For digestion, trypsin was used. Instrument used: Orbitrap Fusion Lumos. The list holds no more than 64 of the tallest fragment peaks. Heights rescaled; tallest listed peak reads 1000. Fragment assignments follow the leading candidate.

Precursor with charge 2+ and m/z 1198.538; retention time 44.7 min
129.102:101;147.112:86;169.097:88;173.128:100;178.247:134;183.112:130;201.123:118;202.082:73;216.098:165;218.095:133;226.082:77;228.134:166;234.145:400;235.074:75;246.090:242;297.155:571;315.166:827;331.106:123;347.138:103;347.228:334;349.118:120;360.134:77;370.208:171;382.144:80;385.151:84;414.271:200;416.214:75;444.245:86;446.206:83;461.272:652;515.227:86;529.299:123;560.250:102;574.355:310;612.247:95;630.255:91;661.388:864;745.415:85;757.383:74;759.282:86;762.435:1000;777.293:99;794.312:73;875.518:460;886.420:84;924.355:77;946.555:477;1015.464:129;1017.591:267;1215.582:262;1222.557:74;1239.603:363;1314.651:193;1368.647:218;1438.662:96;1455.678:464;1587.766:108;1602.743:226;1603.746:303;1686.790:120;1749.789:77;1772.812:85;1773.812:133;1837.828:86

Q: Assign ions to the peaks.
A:
147.112	y1
234.145	y2
347.228	y3
461.272	y4
574.355	y5
661.388	y6
762.435	y7
875.518	y8
946.555	y9
1017.591	y10
1239.603	y11
1368.647	y12
1455.678	y13
1602.743	y14
1749.789	y15
201.123	b2
315.166	b3
446.206	b4
560.250	b5
794.312	b7
129.102	y1-H2O
444.245	y4-NH3
745.415	y7-NH3
1438.662	y13-NH3
1772.812	y16-CH4SO
183.112	b2-H2O
297.155	b3-H2O
630.255	b6-NH3
777.293	b7-NH3
924.355	b8-NH3
173.128	a2
202.082	internal-NS
216.098	internal-TN
218.095	internal-NM-CO
228.134	internal-LN
235.074	internal-SM[Oxidation]
246.090	internal-NM
331.106	internal-NSM[Oxidation]-H2O
347.138	internal-TNM
349.118	internal-NSM[Oxidation]
360.134	internal-NMN
382.144	internal-SM[Oxidation]F
416.214	internal-TSLN
1603.746	y14 iso1
1773.812	y16-CH4SO iso1

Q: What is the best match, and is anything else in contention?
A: VTNMNSM[Oxidation]FSEC[Cysteinyl]AALTSLNLSK
Match probability: 90%